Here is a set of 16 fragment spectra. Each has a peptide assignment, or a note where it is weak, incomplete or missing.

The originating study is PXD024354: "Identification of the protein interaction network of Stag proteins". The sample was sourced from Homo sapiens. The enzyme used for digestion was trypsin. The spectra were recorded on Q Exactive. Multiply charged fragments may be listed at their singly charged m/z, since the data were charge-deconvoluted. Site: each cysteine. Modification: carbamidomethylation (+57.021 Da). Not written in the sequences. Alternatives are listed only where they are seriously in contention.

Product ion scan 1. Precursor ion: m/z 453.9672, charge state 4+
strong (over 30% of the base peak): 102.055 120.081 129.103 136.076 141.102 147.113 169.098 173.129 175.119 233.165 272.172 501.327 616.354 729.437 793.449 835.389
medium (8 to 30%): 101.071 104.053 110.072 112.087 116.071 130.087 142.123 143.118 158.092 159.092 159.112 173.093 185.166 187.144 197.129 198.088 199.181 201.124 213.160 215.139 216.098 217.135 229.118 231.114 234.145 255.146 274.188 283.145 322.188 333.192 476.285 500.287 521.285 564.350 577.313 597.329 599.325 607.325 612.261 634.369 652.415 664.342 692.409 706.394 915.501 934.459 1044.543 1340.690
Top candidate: no reliable match

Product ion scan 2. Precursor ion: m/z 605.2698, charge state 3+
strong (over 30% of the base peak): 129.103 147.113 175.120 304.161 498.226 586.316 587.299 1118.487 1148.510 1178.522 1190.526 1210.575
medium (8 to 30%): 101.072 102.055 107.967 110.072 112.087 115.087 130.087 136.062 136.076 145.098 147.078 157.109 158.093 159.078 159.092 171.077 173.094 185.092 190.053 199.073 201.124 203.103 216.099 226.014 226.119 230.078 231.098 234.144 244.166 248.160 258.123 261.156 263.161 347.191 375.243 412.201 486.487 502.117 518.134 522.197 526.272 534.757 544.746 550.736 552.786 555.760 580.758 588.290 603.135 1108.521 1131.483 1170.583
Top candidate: TTSSMEPN[Deamidated]EMMREIR picked at isotope +1
Confidence: doubtful
Close rivals: TTSSMEPNEMMREIR picked at isotope +2, doubtful
The 1 Da shift has two readings: isotope or deamidation.
Peaks accounted for (first sequence):
102.055 immonium E
112.087 immonium R-NH3
157.109 y1-H2O
158.093 y1-NH3
175.120 y1
185.092 b2-H2O
203.103 b2

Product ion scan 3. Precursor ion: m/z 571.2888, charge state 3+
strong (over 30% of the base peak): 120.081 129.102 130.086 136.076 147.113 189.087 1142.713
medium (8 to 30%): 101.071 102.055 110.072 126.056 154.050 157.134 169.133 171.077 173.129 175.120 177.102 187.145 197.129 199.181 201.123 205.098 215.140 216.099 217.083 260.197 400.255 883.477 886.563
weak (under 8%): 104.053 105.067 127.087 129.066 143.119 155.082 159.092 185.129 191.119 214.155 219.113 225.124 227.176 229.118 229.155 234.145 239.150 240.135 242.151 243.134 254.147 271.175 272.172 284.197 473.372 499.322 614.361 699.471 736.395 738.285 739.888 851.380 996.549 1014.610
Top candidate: SEQLEELFSQVGPVK, carrying a sodium ion in place of a proton (+21.982 Da) at an undetermined site
Confidence: tentative
Peaks accounted for:
101.071 immonium Q
102.055 immonium E
120.081 immonium F
129.102 y1-H2O
130.086 y1-NH3
147.113 y1
189.087 a2
217.083 b2
229.155 y2-NH3
400.255 y4
499.322 y5
738.285 b6
739.888 y13-NH3^2+
851.380 b7

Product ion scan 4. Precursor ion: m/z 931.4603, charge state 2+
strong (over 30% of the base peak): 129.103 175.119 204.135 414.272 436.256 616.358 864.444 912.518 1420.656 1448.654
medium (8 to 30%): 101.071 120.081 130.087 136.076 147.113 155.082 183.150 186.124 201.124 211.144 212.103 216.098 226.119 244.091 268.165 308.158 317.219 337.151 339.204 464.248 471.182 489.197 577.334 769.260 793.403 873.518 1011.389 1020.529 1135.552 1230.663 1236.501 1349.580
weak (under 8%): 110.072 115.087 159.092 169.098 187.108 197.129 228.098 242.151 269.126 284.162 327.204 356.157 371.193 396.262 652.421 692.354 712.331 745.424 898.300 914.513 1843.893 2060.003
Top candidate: ATNESEDEIPQLVPIGK + a sodium ion in place of a proton (+21.982 Da) (site open)
Confidence: fairly confident
Peaks accounted for:
101.071 immonium Q
129.103 y1-H2O
130.087 y1-NH3
147.113 y1
155.082 b2-H2O
186.124 y2-H2O
187.108 y2-NH3
204.135 y2
268.165 PIG internal
269.126 b3-H2O
317.219 y3
339.204 IPQ internal
396.262 y4-H2O
414.272 y4
898.300 b8
1011.389 b9
1230.663 y11
1236.501 b11
1349.580 b12
1420.656 a13
1448.654 b13

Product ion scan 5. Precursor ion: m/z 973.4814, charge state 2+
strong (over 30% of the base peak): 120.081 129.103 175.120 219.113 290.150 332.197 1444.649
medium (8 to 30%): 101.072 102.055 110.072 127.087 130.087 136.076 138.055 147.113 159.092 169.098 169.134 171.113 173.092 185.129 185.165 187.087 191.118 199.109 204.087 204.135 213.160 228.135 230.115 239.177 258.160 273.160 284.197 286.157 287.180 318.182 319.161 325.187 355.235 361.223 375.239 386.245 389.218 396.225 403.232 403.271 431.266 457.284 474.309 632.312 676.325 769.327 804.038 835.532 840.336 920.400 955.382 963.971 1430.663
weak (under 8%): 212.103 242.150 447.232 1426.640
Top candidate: FALVAPVQAEEDSGNVN[Deamidated]GK
Confidence: fairly confident
Peaks accounted for:
101.072 immonium Q
102.055 immonium E
120.081 immonium F
129.103 y1-H2O
130.087 y1-NH3
147.113 y1
191.118 a2
204.135 y2
219.113 b2
284.197 ALV internal
319.161 y3
325.187 PVQ internal
332.197 b3
355.235 ALVA internal
396.225 APVQ internal
403.271 a4
431.266 b4
676.325 y7
920.400 y9
1426.640 y14-H2O
1444.649 y14

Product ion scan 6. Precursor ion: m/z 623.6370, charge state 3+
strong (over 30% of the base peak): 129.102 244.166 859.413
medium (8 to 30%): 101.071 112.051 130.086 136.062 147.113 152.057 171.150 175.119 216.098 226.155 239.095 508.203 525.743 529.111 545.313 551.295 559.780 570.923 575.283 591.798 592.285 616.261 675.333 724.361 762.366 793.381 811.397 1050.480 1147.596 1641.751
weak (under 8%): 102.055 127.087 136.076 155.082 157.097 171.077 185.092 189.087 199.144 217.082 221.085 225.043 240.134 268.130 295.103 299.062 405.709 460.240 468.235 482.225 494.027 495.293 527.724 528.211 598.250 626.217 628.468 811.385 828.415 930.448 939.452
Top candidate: KPPTANN[Deamidated]SQAPSTNSEPK
Confidence: tentative
Close rivals: KPPTAN[Deamidated]NSQAPSTNSEPK, tentative
The site of the modification is ambiguous.
Peaks accounted for (first sequence):
101.071 immonium Q
102.055 immonium E
129.102 y1-H2O
130.086 y1-NH3
147.113 y1
226.155 b2
244.166 y2
460.240 y4
495.293 b5
616.261 PSTNSE internal
675.333 y6
724.361 b7
762.366 y7
793.381 b8-H2O
811.397 b8
859.413 y8
930.448 y9
939.452 b9

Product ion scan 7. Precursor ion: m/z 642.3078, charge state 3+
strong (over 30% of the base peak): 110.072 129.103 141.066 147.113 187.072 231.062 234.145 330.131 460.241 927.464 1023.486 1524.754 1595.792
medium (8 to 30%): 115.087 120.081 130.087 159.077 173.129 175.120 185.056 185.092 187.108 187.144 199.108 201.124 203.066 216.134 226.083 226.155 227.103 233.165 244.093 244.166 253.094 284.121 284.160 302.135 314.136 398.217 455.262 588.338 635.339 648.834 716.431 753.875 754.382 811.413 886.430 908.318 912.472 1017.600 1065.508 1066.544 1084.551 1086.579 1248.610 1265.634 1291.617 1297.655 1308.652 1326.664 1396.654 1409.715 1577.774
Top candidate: DDVAPESGDTTVKKPESK + a sodium ion in place of a proton (+21.982 Da) (site open)
Confidence: fairly confident
Peaks accounted for:
129.103 y1-H2O
130.087 y1-NH3
147.113 y1
203.066 a2
216.134 y2-H2O
231.062 b2
234.145 y2
302.135 a3
314.136 PES internal
330.131 b3
460.241 y4
588.338 y5
716.431 y6
753.875 y14-H2O^2+
754.382 y14-H2O^2+ isotope
908.318 b9
1017.600 y9
1524.754 y14
1577.774 y15-H2O
1595.792 y15

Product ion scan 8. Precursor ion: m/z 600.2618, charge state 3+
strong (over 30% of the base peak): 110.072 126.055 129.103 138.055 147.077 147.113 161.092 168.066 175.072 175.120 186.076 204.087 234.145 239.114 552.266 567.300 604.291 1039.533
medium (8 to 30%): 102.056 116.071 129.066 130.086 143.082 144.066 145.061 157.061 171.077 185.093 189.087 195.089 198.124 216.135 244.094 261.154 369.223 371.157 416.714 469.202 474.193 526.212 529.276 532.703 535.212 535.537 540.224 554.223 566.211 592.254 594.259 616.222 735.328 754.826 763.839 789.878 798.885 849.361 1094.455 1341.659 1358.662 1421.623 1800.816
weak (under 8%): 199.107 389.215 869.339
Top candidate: TSGETTQTHTEPTGDSK and a sodium ion in place of a proton (+21.982 Da), position not fixed by the fragments
Confidence: tentative
Peaks accounted for:
102.056 immonium E
110.072 immonium H
129.103 y1-H2O
130.086 y1-NH3
147.113 y1
161.092 a2
171.077 b2-H2O
189.087 b2
195.089 y4-NH3^2+
216.135 y2-H2O
234.145 y2
371.157 PTGD internal
594.259 precursor-H2O^3+
604.291 y6
849.361 y16^2+
1094.455 y10

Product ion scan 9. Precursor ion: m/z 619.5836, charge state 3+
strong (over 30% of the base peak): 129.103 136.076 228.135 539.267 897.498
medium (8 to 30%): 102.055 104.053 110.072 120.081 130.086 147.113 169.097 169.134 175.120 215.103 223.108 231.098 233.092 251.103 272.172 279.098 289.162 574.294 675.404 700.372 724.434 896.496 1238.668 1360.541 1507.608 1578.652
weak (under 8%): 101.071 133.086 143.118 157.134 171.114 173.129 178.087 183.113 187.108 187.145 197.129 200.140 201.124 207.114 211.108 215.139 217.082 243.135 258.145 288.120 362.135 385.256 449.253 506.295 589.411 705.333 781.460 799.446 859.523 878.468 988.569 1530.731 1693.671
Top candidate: YDAFGEDSSSAMGVENR plus a sodium ion in place of a proton (+21.982 Da), site not determined
Confidence: fairly confident
Peaks accounted for:
102.055 immonium E
104.053 immonium M
120.081 immonium F
136.076 immonium Y
175.120 y1
251.103 a2
279.098 b2
289.162 y2
574.294 y5
705.333 y6
1360.541 y13
1507.608 y14
1578.652 y15
1693.671 y16

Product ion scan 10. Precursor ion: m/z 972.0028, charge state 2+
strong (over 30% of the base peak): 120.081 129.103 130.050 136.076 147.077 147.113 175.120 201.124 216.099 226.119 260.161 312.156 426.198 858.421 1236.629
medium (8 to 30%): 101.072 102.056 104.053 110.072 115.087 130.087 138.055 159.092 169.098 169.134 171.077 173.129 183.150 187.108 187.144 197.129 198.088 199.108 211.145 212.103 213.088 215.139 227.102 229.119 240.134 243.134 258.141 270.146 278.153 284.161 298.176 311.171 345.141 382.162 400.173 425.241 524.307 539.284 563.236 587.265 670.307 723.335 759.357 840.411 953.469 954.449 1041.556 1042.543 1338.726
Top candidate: EISQETAVNPVDIVSTLQ
Confidence: fairly confident
Peaks accounted for:
101.072 immonium Q
102.056 a1
130.050 y1-NH3
147.077 y1
215.139 a2
243.134 b2
260.161 y2
311.171 VNP internal
312.156 b3-H2O
345.141 SQE internal
425.241 PVDI internal
426.198 NPVD internal
524.307 PVDIV internal
587.265 b5
670.307 b6-H2O
759.357 b7
840.411 b8-H2O
858.421 b8
954.449 b9-H2O
1338.726 y13-H2O

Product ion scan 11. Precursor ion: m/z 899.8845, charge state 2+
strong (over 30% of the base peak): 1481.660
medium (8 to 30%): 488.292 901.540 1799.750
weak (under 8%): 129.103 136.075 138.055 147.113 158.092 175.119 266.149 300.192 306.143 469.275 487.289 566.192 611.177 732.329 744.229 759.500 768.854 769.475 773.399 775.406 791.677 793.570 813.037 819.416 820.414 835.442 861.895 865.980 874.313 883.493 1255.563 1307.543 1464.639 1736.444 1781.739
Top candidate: MADPESNQEAVNSSAAR with a sodium ion in place of a proton (+21.982 Da); the site is not settled
Confidence: tentative
Peaks accounted for:
158.092 y1-NH3
175.119 y1
566.192 b5
732.329 y14-H2O^2+
775.406 y8
1464.639 y14-NH3
1481.660 y14

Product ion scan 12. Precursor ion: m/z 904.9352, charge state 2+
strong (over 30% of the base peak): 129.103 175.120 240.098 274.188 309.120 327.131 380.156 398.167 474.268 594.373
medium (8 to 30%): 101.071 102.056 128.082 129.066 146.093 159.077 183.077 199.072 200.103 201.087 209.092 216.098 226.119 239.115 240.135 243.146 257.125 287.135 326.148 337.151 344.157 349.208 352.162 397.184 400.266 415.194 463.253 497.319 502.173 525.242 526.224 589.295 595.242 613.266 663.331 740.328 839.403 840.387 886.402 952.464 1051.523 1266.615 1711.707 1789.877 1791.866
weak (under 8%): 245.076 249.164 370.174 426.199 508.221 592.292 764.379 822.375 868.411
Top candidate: QQSAQSQVSTTAENKTT
Confidence: confident
Peaks accounted for:
101.071 a1
102.056 y1-H2O
239.115 b2-H2O
240.098 b2-NH3
257.125 b2
287.135 QSA internal
326.148 b3-H2O
327.131 b3-NH3
344.157 b3
349.208 y3
397.184 b4-H2O
398.167 b4-NH3
415.194 b4
463.253 y4
525.242 b5-H2O
526.224 b5-NH3
592.292 y5
663.331 y6
740.328 b7-H2O
764.379 y7
839.403 b8-H2O
840.387 b8-NH3
952.464 y9
1051.523 y10
1266.615 y12

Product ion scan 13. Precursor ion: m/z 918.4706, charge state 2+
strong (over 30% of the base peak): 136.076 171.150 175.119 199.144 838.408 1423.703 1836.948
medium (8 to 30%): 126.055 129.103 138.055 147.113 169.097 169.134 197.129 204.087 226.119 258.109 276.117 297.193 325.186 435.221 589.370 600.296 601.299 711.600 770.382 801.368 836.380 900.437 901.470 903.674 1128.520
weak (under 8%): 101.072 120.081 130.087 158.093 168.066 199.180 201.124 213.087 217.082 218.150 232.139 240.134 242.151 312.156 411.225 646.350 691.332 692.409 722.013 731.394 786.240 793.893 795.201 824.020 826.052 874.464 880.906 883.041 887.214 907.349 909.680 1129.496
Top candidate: VVVDPVVTEQPSTSSAAK with a sodium ion in place of a proton (+21.982 Da); the site is not settled
Confidence: tentative
Peaks accounted for:
101.072 immonium Q
129.103 y1-H2O
130.087 y1-NH3
147.113 y1
171.150 a2
199.144 b2
201.124 y2-NH3
218.150 y2
258.109 STS-H2O internal
276.117 STS internal
312.156 VDP internal
411.225 VVDP internal
1128.520 y11
1423.703 y14

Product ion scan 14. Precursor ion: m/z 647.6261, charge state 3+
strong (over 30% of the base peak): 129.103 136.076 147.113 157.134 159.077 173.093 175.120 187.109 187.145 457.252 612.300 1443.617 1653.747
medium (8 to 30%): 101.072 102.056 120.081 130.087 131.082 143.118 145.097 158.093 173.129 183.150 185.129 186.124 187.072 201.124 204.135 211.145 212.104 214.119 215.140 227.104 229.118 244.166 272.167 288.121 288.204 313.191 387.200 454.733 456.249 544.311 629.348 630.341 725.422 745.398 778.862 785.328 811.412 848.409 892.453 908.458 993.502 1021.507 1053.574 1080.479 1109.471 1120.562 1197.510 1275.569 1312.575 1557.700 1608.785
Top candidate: TGEPLMSESTSNIDQGPR with a sodium ion in place of a proton (+21.982 Da); the site is not settled
Confidence: tentative
Peaks accounted for:
101.072 immonium Q
102.056 immonium E
131.082 a2
158.093 y1-NH3
159.077 b2
175.120 y1
272.167 y2
288.121 b3
457.252 y4
778.862 y14^2+
1312.575 y12
1443.617 y13
1653.747 y15

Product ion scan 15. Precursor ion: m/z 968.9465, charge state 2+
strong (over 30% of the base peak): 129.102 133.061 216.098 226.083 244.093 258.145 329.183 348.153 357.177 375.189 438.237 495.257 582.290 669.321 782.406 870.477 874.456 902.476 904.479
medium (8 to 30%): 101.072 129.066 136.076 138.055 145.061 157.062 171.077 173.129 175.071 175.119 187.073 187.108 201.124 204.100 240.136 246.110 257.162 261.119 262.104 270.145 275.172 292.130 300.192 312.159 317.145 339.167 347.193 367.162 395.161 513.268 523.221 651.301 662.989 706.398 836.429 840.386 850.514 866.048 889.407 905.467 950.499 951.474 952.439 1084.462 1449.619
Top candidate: SSSIIGSSSASHTSQATSGAN
Confidence: fairly confident
Peaks accounted for:
101.072 immonium Q
133.061 y1
157.062 b2-H2O
175.071 b2
187.073 y2-NH3
204.100 y2
216.098 SGA internal
240.136 IGS-H2O internal
244.093 b3-H2O
246.110 SSA internal
258.145 IGS internal
261.119 y3
262.104 b3
317.145 TSQ internal
347.193 a4
348.153 y4
357.177 b4-H2O
375.189 b4
1449.619 y16

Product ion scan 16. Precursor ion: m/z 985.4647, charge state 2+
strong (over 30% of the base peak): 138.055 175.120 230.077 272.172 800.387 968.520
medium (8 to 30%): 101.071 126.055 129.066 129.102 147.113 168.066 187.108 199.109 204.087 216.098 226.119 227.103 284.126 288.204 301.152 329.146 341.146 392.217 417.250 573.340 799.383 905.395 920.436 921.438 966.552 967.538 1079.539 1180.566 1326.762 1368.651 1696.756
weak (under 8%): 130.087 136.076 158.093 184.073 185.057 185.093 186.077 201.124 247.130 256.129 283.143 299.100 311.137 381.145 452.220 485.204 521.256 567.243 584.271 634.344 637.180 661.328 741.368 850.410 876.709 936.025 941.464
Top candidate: NN[Deamidated]VSSVSTTGTATDLESSAK
Confidence: tentative
Close rivals: N[Deamidated]NVSSVSTTGTATDLESSAK, tentative
The site of the modification is ambiguous.
Peaks accounted for (first sequence):
129.102 y1-H2O
130.087 y1-NH3
147.113 y1
201.124 y2-NH3
230.077 b2
301.152 a3
311.137 b3-H2O
329.146 b3
392.217 y4
485.204 b5-H2O
521.256 y5
584.271 b6-H2O
634.344 y6
850.410 y8
921.438 y9
1079.539 y11
1180.566 y12
1368.651 y14